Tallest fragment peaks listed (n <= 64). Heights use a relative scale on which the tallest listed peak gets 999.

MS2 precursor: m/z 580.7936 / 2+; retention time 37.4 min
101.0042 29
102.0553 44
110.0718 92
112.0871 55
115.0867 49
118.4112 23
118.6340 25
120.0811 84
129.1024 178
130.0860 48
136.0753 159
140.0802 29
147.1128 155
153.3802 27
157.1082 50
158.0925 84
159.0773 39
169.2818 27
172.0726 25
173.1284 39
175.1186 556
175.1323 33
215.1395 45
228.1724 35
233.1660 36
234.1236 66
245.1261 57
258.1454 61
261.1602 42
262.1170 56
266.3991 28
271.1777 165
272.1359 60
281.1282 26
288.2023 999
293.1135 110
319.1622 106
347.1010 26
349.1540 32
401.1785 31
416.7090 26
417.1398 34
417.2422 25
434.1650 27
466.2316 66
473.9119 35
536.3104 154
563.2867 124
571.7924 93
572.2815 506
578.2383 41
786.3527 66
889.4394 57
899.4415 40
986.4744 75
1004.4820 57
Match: RDEQWALSR
Est. probability: 0.99
Elemental formula: C49H77N17O16 | Theoretical neutral mass: 1159.5734 Da | Source protein: Ribosomal protein L30 ferredoxin-like fold domain-containing protein (AXG93_4492s1460, A0A176W789) | Species: Marchantia polymorpha | Measured neutral mass: 1159.573 Da
Marked peaks: 175.12 y1+ +R, 889.44 y7+, 1004.48 y8+ +D, 272.14 b2+ +RD, 401.18 b3+ +E, 786.35 b6+ +QWA, 899.44 b7+ +L, 986.47 b8+ +S, 157.11 y1-H2O+, 158.09 y1-NH3+, 245.13 y2-NH3+, 349.15 b5-H2O++, 571.79 parent-H2O++, 572.28 parent-NH3++, 102.06 Imm-E, 112.09 Imm-R-NH3

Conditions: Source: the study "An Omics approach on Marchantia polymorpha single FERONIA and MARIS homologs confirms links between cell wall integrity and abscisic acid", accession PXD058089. The biological source of the sample is Marchantia polymorpha. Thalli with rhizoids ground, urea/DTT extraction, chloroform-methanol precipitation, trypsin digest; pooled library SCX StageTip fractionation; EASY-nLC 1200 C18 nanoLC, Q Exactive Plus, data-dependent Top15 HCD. The sample: run type: fraction series; material: thallus with rhizoids; pooled conditions: Tak-1, Tak-2, Mpfer-1, Mpmri-1; extract: strong cation exchange fractionation; fraction: SCX fraction 8. Proteolysis: trypsin. The peptide ions were fragmented by HCD; the mass spectrometer was Q Exactive Plus.